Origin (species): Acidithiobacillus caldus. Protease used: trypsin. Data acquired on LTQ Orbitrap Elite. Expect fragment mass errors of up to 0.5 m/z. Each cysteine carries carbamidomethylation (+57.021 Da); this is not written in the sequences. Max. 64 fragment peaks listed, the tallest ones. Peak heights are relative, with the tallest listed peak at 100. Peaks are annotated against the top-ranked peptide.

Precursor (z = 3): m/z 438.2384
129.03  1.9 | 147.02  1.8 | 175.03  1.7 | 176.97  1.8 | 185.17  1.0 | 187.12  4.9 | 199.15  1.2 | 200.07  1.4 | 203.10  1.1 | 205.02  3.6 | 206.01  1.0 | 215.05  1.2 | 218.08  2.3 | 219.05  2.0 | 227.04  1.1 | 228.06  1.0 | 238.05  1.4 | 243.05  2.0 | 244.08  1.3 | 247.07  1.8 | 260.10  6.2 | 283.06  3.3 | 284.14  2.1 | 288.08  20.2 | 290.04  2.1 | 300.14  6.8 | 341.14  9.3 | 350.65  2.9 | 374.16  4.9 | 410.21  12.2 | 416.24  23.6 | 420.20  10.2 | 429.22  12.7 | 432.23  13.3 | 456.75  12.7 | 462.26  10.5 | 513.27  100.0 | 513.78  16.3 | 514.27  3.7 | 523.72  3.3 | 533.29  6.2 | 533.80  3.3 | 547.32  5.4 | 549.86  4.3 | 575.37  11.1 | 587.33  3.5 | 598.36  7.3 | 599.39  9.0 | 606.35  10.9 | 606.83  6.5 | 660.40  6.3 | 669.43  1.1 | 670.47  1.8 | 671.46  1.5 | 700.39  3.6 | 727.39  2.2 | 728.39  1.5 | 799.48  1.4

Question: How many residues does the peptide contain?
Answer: Residue count: 12.

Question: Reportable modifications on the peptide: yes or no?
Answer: No modifications to list.

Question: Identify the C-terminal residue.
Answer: Lysine (K)

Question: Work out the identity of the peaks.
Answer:
  218.08 y2
  456.75 y9++
  513.27 y10++
  606.35 y11++
  288.08 b2
  260.10 a2
  432.23 parent-H2O+++

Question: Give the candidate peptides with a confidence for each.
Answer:
* TWILVSNGSHAK - 99%